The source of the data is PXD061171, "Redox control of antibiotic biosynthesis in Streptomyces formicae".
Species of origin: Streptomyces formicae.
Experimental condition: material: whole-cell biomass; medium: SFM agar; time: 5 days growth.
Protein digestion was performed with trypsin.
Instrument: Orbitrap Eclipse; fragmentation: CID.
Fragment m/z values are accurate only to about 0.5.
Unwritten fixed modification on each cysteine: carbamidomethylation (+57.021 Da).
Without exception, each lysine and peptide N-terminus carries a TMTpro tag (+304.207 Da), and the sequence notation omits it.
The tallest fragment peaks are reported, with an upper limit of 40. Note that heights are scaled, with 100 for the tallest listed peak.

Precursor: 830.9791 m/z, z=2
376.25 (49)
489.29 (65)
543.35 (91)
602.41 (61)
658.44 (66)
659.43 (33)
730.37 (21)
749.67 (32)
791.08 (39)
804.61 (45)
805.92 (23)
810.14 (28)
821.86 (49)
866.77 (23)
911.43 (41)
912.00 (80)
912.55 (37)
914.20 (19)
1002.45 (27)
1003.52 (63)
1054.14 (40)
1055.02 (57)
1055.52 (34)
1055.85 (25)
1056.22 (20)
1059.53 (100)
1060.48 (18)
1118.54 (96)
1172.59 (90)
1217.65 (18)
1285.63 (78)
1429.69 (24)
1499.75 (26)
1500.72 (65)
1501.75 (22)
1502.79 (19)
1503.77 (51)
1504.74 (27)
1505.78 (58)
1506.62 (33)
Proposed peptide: AILGATGDDVLVGR (0.99)
PTMs: only the fixed ones
Elemental formula: C66[13C]7H126N18[15N]2O23
Calculated mass: 1659.9480 Da
Intensity explained: 51%
Bond coverage: 9 of 13
Protein match: Thiamine-phosphate synthase (thiE, A0A291Q6I7)
Protein positions: 104-117
Observed mass: 1659.944 Da
Residues whose order the peaks leave open: T6-D8, L11-V12, G13-R14
Ion assignments:
543.35,y5
658.44,y6
1002.45,y10
1059.53,y11
1172.59,y12
1285.63,y13
376.25,b1
489.29,b2
602.41,b3
730.37,b5
1003.52,b8
1118.54,b9
1217.65,b10
1429.69,b12
821.86,p-H2O++
1060.48,y11 isotope